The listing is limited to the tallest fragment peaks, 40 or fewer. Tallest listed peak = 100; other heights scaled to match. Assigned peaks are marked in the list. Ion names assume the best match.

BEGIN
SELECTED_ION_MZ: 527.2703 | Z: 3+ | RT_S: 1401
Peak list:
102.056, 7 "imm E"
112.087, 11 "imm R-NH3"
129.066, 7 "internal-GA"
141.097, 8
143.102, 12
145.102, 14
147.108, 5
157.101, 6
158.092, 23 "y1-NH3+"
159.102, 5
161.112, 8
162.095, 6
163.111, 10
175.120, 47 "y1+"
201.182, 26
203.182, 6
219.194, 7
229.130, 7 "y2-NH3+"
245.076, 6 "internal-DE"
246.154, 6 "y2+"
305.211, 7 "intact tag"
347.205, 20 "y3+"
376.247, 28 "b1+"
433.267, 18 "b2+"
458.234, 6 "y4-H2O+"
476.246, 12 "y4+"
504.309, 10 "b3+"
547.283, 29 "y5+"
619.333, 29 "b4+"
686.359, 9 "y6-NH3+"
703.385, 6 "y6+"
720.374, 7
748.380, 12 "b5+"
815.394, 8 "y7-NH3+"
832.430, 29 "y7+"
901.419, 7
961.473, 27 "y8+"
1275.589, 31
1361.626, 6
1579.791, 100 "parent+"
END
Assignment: (itraq8)-AGADEERAETAR
Confidence in the match: near certain
Modifications: an iTRAQ 8-plex tag on the N-terminus
Calculated monoisotopic mass: 1578.7905 Da
Bonds covered: 11 of 11
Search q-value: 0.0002
Protein: T-complex protein 1 subunit beta (CCT2, P78371)
Species: Homo sapiens
Precursor neutral mass: 1578.789 Da
Order taken from the database: none

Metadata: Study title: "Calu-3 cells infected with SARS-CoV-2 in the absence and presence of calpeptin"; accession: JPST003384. The sample derives from Homo sapiens. Sample conditions: strain: Calu-3; material: cells. Digestion: trypsin. For these measurements the instrument was TripleTOF 5600.